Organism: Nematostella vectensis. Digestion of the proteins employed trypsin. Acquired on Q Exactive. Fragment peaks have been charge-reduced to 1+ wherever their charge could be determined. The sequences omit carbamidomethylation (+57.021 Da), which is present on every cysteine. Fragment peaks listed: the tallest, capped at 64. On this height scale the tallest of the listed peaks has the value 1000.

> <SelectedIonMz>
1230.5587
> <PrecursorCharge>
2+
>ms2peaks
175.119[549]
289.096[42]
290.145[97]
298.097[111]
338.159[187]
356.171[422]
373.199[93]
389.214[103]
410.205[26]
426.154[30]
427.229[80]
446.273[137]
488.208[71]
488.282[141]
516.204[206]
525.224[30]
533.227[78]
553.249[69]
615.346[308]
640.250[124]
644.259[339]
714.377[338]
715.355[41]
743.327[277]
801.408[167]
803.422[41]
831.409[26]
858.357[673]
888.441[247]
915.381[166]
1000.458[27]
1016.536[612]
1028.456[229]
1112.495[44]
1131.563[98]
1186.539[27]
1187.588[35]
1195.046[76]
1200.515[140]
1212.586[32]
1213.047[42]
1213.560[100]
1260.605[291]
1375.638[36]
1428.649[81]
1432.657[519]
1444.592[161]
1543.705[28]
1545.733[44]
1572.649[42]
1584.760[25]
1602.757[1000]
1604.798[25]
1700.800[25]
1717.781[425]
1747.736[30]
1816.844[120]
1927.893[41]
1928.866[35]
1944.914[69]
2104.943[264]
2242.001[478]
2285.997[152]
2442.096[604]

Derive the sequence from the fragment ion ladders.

The precursor's neutral mass is 2459.103 Da, given m/z 1230.5587 and charge 2+.

Start at 19.018 (water plus a proton) and follow the y series from the C-terminus:
y1 175.119: +156.101 = R
y2 290.145: +115.026 = D
y3 389.214: +99.069 = V
y4 488.282: +99.068 = V
y6 714.377: +226.095 = a gap that fits E + P (order open)
y7 801.408: +87.031 = S
y8 888.441: +87.033 = S
y9 1016.536: +128.095 = K
y10 1131.563: +115.027 = D
y11 1260.605: +129.042 = E
y12 1375.638: +115.033 = D
y13 1432.657: +57.019 = G
y14 1545.733: +113.076 = L/I
y15 1602.757: +57.024 = G
y16 1717.781: +115.024 = D
y17 1816.844: +99.063 = V
y18 1944.914: +128.070 = Q
y19 2104.943: +160.029 = C(+57.02)
y20 2242.001: +137.058 = H
Remainder from the last y ion to MH+: 218.11 = a gap that fits A + F (order open)

Start at 1.007 (a proton) and follow the b series from the N-terminus:
b(n) 356.171: +355.164 = an open gap
b(n) 516.204: +160.033 = C(+57.02)
b(n) 644.259: +128.055 = Q
b(n) 743.327: +99.068 = V
b(n) 858.357: +115.030 = D
b(n) 915.381: +57.024 = G
b(n) 1028.456: +113.075 = L/I
b(n) 1200.515: +172.059 = a gap that fits D + G (order open)
b(n) 1444.592: +244.077 = a gap that fits D + E, or M(+15.99) + P (order open)
b(n) 2285.997: +841.405 = an open gap
From: last b ion; to: whole peptide (MH+ - H2O); difference: 156.10 = R

Combined: {218.11}HCQVDGLGDEDKSS{226.095}VVDR. These steps give only the mass of each gap. L = Leu or Ile.

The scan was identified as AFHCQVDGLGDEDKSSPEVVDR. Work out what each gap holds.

AF accounts for the 218.11 gap (calc. 218.106).
PE accounts for the 226.095 gap (calc. 226.095).
Total: 2459.102 Da calculated, 2459.103 Da from the precursor.

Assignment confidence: confident, 99%
Fragment annotation: y(1) = 175.119, internal CQ = 289.096, y(2) = 290.145, internal HC = 298.097, b(3)-H2O = 338.159, b(3) = 356.171, y(3) = 389.214, internal HCQ = 426.154, a(4) = 488.208, y(4) = 488.282, b(4) = 516.204, internal HCQV = 525.224, b(5) = 644.259, y(6) = 714.377, b(6) = 743.327, y(7) = 801.408, b(7) = 858.357, y(8) = 888.441, b(8) = 915.381, y(9) = 1016.536, b(9) = 1028.456, y(20)-H2O++ = 1112.495, y(10) = 1131.563, y(21)-NH3++ = 1186.539, y(21)++ = 1195.046, b(11) = 1200.515, y(11) = 1260.605, y(12) = 1375.638, y(13) = 1432.657, b(13) = 1444.592, y(14) = 1545.733, y(15)-H2O = 1584.760, y(15) = 1602.757, y(16) = 1717.781, y(17) = 1816.844, y(18)-NH3 = 1927.893, y(18) = 1944.914, y(19) = 2104.943, y(20) = 2242.001, b(21) = 2285.997